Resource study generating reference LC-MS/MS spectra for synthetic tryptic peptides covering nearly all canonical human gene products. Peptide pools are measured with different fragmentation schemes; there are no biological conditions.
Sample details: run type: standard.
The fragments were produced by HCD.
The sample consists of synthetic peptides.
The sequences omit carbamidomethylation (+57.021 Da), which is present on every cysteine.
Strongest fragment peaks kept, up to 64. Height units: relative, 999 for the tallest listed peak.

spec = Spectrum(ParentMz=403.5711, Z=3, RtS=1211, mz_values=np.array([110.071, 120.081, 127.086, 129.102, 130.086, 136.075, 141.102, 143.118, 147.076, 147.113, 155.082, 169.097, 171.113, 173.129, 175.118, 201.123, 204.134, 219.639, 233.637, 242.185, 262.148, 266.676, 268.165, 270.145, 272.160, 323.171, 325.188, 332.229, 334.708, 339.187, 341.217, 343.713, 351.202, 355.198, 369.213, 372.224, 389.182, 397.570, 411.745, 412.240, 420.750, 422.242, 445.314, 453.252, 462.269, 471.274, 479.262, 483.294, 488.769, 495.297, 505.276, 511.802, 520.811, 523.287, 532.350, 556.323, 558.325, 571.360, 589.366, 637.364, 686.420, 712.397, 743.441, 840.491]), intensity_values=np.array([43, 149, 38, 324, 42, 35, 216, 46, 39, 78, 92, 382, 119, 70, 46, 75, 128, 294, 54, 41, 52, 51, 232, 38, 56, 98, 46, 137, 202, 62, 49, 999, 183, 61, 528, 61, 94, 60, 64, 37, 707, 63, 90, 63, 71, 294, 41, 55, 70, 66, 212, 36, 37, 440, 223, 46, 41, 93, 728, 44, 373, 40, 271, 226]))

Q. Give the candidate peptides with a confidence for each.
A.
#1 PAVTPGPGSLKGK [99%]

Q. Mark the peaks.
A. 127.086 [internal PG-CO] | 129.102 [y1-H2O] | 130.086 [y1-NH3] | 141.102 [a2] | 143.118 [internal AV-CO] | 147.113 [y1] | 155.082 [internal PG] | 169.097 [b2] | 171.113 [internal AV] | 173.129 [internal VT-CO] | 201.123 [internal VT] | 204.134 [y2] | 242.185 [internal LK] | 266.676 [y5++] | 268.165 [b3] | 272.160 [internal AVT] | 332.229 [y3] | 334.708 [y7-H2O++] | 341.217 [a4] | 343.713 [y7++] | 351.202 [b4-H2O] | 355.198 [internal VTPG] | 369.213 [b4] | 372.224 [y8++] | 397.570 [parent-H2O+++] | 411.745 [y9-H2O++] | 412.240 [y9-NH3++] | 420.750 [y9++] | 445.314 [y4] | 462.269 [y10-H2O++] | 471.274 [y10++] | 483.294 [internal PGSLK] | 505.276 [b6-H2O] | 511.802 [y11-H2O++] | 520.811 [y11++] | 523.287 [b6] | 532.350 [y5] | 556.323 [y12++] | 571.360 [y6-H2O] | 589.366 [y6] | 686.420 [y7] | 743.441 [y8] | 840.491 [y9]

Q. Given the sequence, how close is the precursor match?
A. The error is -0.8 ppm, given a calculated m/z of 403.5714.

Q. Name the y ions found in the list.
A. y1, y2, y3, y4, y5, y6, y7, y8, y9, y10, y11 and y12.

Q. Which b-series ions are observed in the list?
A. b2, b3, b4 and b6.

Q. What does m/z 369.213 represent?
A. Ion: b4. m/z: 369.213. Corresponds to the first 4 residues (PAVT), charge 1+.